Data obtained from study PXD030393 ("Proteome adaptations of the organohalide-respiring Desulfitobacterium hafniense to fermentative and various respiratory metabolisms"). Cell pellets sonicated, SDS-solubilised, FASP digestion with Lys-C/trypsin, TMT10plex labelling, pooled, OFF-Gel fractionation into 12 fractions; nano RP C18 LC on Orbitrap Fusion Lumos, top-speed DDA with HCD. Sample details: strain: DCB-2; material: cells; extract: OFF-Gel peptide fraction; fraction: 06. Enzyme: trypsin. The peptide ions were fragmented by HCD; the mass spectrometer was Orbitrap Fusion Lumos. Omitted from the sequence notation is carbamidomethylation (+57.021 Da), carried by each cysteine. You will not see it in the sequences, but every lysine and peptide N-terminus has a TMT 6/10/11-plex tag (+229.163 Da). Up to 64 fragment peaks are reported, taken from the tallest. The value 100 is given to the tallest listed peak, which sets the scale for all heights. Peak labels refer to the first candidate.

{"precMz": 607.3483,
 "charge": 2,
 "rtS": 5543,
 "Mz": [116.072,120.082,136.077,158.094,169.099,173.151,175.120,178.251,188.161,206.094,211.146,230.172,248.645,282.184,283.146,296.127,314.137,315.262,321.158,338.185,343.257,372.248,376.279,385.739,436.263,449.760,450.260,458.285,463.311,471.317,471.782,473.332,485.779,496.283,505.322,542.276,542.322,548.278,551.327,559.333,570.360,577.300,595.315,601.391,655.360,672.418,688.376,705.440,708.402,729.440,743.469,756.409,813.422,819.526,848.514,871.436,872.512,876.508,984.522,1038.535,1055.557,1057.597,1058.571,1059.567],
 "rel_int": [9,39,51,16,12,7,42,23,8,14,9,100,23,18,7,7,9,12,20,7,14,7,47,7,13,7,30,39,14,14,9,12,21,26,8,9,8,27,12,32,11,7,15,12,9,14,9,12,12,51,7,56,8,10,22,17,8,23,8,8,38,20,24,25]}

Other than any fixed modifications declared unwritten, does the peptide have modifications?
None.

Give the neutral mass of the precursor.
Mass (neutral) 1212.682 Da, computed as (m/z − 1.00728) × 2.

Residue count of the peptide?
Number of residues: 8.

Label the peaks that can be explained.
120.082 F immonium, 136.077 Y immonium, 158.094 y1-NH3, 175.120 y1, 230.172 whole tag, 315.262 a1, 321.158 y2-NH3, 338.185 y2, 343.257 b1, 458.285 b2, 542.276 y4, 559.333 b3, 655.360 y5, 672.418 b4, 729.440 b5, 756.409 y6, 848.514 a6, 871.436 y7, 876.508 b6

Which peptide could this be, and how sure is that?
LDTIGFYR (0.99)